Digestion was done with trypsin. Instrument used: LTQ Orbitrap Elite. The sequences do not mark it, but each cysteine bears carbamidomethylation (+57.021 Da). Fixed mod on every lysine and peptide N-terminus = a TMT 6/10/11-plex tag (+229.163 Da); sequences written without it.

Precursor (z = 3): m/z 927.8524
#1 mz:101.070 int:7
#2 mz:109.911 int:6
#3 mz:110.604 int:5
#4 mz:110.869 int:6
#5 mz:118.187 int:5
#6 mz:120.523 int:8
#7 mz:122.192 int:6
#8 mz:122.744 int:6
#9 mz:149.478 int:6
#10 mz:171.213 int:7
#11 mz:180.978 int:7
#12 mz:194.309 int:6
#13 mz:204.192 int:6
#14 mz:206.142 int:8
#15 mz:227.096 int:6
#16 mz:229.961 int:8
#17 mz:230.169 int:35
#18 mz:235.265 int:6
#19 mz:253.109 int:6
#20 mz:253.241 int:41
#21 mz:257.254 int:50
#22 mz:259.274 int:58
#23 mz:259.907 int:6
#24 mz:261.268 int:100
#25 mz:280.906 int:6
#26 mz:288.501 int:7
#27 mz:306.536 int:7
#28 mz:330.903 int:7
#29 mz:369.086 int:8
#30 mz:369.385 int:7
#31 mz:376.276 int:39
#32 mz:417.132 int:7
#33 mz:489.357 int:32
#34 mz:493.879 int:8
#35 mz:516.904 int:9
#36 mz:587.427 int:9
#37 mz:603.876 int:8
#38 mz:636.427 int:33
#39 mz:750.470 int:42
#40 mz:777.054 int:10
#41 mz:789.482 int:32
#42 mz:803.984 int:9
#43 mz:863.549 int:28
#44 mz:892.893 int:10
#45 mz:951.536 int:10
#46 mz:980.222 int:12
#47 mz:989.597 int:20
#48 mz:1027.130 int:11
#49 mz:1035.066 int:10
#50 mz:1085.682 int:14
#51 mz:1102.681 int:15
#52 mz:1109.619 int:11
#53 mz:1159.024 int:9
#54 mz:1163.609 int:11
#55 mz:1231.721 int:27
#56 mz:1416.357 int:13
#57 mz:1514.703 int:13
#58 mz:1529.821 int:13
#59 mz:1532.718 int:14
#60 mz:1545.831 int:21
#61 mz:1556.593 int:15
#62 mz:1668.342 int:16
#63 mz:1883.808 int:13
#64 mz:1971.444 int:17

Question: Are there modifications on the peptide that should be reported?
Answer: Modifications to report: none.

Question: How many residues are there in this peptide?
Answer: It has 18 residues.

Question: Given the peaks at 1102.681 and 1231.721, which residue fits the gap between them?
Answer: The distance between the peaks is 129.040, which fits the residue mass of glutamate (E), 129.043.

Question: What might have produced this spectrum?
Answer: KSDISLENAEQNMLNFIK
Estimated confidence: confident, 99%

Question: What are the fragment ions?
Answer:
101.070,immonium Q
230.169,intact tag
376.276,y1
489.357,y2
587.427,b1
636.427,y3
750.470,y4
789.482,b3
863.549,y5
989.597,b5
1102.681,b6
1231.721,b7
1545.831,b10

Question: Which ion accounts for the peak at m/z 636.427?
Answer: m/z 636.427 corresponds to y3, i.e. the last 3 residues (FIK), charge 1+.

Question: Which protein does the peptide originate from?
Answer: Oligoribonuclease (MGAL_10B022539, A0A8B6H775), residues 116 to 133.